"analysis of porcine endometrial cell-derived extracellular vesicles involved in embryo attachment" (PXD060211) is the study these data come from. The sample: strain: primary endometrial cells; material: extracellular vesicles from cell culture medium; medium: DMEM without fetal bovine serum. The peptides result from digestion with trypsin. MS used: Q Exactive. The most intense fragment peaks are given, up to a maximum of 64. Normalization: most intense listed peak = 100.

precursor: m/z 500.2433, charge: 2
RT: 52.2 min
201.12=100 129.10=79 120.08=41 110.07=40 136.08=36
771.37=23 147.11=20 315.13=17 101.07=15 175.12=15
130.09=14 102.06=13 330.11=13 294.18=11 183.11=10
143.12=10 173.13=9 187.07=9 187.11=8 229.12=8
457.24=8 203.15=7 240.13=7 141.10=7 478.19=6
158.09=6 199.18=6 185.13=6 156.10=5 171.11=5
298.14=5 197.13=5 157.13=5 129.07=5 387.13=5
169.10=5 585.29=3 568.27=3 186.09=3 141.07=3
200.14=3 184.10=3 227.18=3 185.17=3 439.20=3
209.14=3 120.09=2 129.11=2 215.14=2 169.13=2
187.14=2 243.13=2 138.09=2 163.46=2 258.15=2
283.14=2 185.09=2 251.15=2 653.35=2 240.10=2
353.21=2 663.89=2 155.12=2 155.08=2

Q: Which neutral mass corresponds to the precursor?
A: Mass (neutral) 998.472 Da, computed as (m/z − 1.00728) × 2.

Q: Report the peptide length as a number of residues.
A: It has 8 residues.

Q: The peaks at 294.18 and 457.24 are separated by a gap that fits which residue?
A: Gap 163.06: tyrosine (Y), residue mass 163.06.

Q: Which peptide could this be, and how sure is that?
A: DLGEQYFK - high

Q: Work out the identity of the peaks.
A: {"a2": 201.12, "y1-H2O": 129.10, "imm. F": 120.08, "imm. Y": 136.08, "y6": 771.37, "y1": 147.11, "GEQ internal": 315.13, "imm. Q": 101.07, "y1-NH3": 130.09, "imm. E": 102.06, "y2": 294.18, "LG-CO internal": 143.12, "GE internal": 187.07, "b2": 229.12, "y3": 457.24, "GEQY internal": 478.19, "LG internal": 171.11, "y4": 585.29, "y4-NH3": 568.27, "QYF internal": 439.20, "a3": 258.15}

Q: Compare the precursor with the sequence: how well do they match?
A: Since the calculated m/z is 500.2427, the error works out to +1.1 ppm.

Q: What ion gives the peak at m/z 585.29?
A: m/z 585.29 is y4: the last 4 residues (QYFK), charge 1+.

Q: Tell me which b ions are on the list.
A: b2.